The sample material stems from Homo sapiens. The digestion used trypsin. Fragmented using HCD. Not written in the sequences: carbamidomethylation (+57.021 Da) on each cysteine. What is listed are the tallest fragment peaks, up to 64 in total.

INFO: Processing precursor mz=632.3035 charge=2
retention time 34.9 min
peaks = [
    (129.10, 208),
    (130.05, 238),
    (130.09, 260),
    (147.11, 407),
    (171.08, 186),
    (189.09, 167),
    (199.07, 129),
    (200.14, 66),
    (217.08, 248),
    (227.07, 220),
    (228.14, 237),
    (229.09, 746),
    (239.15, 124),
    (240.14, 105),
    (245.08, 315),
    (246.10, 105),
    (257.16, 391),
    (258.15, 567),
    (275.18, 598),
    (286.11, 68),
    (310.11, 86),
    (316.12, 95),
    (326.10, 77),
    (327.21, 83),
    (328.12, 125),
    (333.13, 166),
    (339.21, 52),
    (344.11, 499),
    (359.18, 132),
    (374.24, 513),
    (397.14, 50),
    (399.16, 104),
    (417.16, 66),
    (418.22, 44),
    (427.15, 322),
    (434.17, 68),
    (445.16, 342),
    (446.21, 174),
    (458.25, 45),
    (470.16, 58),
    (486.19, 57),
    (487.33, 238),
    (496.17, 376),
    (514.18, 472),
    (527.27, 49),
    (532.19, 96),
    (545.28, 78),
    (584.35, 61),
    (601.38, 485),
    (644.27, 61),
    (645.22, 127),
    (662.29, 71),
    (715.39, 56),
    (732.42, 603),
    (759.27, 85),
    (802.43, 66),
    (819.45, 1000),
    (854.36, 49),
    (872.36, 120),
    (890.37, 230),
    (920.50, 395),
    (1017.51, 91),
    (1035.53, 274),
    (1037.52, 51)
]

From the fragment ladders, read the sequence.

The neutral mass is 1262.592 Da for the 2+ precursor at m/z 632.3035.

y series from the C-terminal end, starting value H2O + H+ (19.018):
y1 147.11: +128.09 = K
y2 275.18: +128.07 = Q
y3 374.24: +99.06 = V
y4 487.33: +113.09 = L/I
y5 601.38: +114.05 = N
y6 732.42: +131.04 = M
y7 819.45: +87.03 = S
y8 920.50: +101.05 = T
y9 1035.53: +115.03 = D
The last y ion falls 228.07 short of MH+, which corresponds to possibly N + N

The b series goes from the N-terminus, and its starting value is a proton (1.007):
b2 229.09: +228.08 = a gap consistent with M + P, or N + N
b3 344.11: +115.02 = D
b4 445.16: +101.05 = T
b5 532.19: +87.03 = S
b? 890.37: +358.18 = a gap that this step does not resolve
Difference between MH+ less water and the last b ion: 355.22 = a gap that this step does not resolve

Partial sequence: [gap 228.08]DTSMNLVQK. I and L are not distinguished.

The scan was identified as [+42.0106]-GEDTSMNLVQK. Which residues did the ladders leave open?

228.08 Da is [+42.0106]-GE, whose residues add up to 228.075.
Total: 1262.581 Da calculated, 1262.592 Da from the precursor.

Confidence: secure, 99%
Ions assigned:
147.11 y1
275.18 y2
374.24 y3
487.33 y4
601.38 y5
732.42 y6
819.45 y7
920.50 y8
1035.53 y9
229.09 b2
344.11 b3
445.16 b4
532.19 b5
890.37 b8
129.10 y1-18
130.09 y1-17
257.16 y2-18
258.15 y2-17
584.35 y5-17
715.39 y6-17
802.43 y7-17
1017.51 y9-18
326.10 b3-18
427.15 b4-18
514.18 b5-18
645.22 b6-18
759.27 b7-18
872.36 b8-18
316.12 a3
417.16 a4
171.08 internal-TS-18
189.09 internal-TS
199.07 internal-DT-18
200.14 internal-NL-28
217.08 internal-DT
227.07 internal-ED-18
228.14 internal-NL
245.08 internal-ED
246.10 internal-MN
327.21 internal-NLV
333.13 internal-SMN
359.18 internal-MNL
434.17 internal-TSMN
446.21 internal-SMNL
458.25 internal-MNLV